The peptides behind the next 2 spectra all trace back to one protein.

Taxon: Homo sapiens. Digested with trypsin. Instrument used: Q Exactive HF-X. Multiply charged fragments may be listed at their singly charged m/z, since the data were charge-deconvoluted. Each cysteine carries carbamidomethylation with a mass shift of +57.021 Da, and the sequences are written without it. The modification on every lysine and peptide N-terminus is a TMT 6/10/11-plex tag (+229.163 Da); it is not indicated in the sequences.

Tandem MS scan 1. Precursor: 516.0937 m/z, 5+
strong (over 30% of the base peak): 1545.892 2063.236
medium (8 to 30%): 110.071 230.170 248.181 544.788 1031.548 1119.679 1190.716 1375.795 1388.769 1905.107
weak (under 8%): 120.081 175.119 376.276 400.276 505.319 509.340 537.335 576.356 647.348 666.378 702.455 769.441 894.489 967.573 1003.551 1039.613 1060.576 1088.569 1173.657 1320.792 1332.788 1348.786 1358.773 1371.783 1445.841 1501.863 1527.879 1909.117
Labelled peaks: 110.07 imm(H), 230.17 tag ion, 376.28 y1+, 400.28 b2+, 505.32 y2+, 509.34 a3+, 537.34 b3+, 544.79 b8++, 576.36 y3+, 666.38 b4+, 894.49 b6+, 1003.55 a7+, 1031.55 b7+, 1060.58 a8+, 1088.57 b8+, 1119.68 y6+, 1190.72 y7+, 1358.77 y9-NH3+, 1375.80 y9+, 1527.88 y11-H2O+, 1545.89 y11+
Proposed peptides:
1) VAHEIN[Deamidated]HGIGQAGKEAEK | very strong

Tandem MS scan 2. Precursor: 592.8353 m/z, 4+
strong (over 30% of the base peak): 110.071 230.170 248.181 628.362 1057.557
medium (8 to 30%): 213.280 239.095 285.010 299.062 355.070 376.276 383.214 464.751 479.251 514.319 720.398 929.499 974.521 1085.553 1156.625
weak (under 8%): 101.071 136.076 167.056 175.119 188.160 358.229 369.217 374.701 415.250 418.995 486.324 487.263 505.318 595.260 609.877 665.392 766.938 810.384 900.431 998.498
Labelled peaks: 101.07 imm(Q), 110.07 imm(H), 230.17 tag ion, 358.23 b1+, 374.70 b5-NH3++, 376.28 y1+, 383.21 b5++, 415.25 b2+, 486.32 a3+, 505.32 y2+, 514.32 b3+, 609.88 y7++, 628.36 b4+, 665.39 y8-NH3++, 766.94 y10++
Proposed peptides:
1) QGVNHAADQAGKEVEK | very strong

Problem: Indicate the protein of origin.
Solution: Suprabasin (SBSN, Q6UWP8).

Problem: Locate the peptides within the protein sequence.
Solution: VAHEINHGIGQAGKEAEK (97-114), QGVNHAADQAGKEVEK (496-511).

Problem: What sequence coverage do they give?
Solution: 6% of the sequence (34 out of 590 residues).